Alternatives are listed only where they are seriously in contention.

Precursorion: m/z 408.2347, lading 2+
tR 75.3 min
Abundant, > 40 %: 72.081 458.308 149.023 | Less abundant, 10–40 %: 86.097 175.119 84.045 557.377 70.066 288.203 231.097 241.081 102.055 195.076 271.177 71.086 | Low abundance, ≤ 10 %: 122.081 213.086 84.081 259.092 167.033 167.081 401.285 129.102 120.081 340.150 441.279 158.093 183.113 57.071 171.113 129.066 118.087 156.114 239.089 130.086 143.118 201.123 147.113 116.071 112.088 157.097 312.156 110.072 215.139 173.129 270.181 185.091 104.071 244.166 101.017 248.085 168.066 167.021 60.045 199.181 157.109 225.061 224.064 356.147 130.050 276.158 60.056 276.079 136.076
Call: EEVGLLR
Probability: 0.99
Not ruled out: none
Modifications: none | Formula: C35H62N10O12 | Theoretical neutral mass: 814.4549 Da | Mass error: -0.0 ppm | Matched intensity: 67% | Source protein: Serine-protein kinase ATM (ATM, Q13315) | Residues the ladder does not order: none
Ion assignments:
mz,ion
72.08,imm(V)
458.31,y4
86.10,imm(L/I)
175.12,y1
84.05,imm(E-H2O)
557.38,y5
288.20,y2
231.10,a2
241.08,b2-H2O
102.06,a1
271.18,y2-NH3
259.09,b2
401.29,y3
129.10,internal-VG-CO
340.15,b3-H2O
441.28,y4-NH3
158.09,y1-NH3
171.11,internal-GL
143.12,internal-GL-CO
112.09,imm(R-NH3)
157.10,internal-VG
270.18,internal-VGL
157.11,y1-H2O

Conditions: The sample material stems from Homo sapiens. The protein sample was treated with trypsin for digestion. Setup: Q Exactive, HCD.